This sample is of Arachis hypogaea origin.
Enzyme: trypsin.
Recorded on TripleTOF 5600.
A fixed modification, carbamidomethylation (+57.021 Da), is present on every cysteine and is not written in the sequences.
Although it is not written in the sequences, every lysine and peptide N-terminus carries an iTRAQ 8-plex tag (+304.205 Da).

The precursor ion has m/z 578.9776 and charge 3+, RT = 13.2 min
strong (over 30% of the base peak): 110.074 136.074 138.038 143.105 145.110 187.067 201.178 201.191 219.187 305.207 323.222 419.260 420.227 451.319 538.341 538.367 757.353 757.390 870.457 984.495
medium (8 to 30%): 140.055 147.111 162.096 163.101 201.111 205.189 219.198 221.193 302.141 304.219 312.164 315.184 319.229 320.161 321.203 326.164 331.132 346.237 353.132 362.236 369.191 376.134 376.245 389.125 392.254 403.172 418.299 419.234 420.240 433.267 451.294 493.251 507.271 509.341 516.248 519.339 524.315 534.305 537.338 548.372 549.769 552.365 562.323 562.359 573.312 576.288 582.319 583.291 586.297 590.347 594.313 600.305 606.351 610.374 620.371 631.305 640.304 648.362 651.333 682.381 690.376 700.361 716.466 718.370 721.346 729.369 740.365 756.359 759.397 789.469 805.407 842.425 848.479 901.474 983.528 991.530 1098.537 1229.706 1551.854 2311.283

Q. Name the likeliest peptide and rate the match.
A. {"N(deam)SSYLNNVSK": "98%"}

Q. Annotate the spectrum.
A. imm Y (136.074); y4²⁺ (376.245); a1 (392.254); b1 (420.240); y5²⁺ (433.267); y1 (451.319); b2 (507.271); y2 (538.341); y7-H2O²⁺ (562.323); parent-NH3³⁺ (573.312); b3-H2O (576.288); b3 (594.313); y8-NH3²⁺ (606.351); y3-NH3 (620.371); a4 (729.369); b4-NH3 (740.365); b4 (757.353); y5-NH3 (848.479); b5 (870.457); b6 (984.495); b7 (1098.537)

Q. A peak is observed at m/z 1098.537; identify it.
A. m/z 1098.537 corresponds to b7, i.e. the first 7 residues (NSSYLNN), charge 1+.

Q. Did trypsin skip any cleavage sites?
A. It has none.

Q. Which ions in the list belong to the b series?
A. b1, b2, b3, b4, b5, b6 and b7.

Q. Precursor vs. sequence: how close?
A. The deviation from the calculated m/z of 578.9876 is -17.3 ppm.